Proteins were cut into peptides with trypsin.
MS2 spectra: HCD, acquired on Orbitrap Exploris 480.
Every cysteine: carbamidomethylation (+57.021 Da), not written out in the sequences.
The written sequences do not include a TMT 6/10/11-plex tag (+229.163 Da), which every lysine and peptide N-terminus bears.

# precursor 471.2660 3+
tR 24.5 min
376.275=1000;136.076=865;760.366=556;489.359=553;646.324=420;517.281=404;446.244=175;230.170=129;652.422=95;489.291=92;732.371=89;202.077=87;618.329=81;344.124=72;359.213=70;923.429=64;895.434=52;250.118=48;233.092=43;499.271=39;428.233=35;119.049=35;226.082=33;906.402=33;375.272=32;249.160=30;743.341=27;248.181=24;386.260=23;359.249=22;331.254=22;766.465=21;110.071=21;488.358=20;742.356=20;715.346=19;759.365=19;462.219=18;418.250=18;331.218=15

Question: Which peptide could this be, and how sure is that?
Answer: ESAENYLK
Assignment confidence: confident, 99%

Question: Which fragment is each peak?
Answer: 136.076 -> Imm-Y, 230.170 -> intact tag, 331.218 -> a1, 359.213 -> b1, 359.249 -> y1-NH3, 376.275 -> y1, 418.250 -> a2, 428.233 -> b2-H2O, 446.244 -> b2, 489.291 -> a3, 489.359 -> y2, 499.271 -> b3-H2O, 517.281 -> b3, 618.329 -> a4, 646.324 -> b4, 652.422 -> y3, 732.371 -> a5, 742.356 -> b5-H2O, 743.341 -> b5-NH3, 760.366 -> b5, 766.465 -> y4, 895.434 -> a6, 906.402 -> b6-NH3, 923.429 -> b6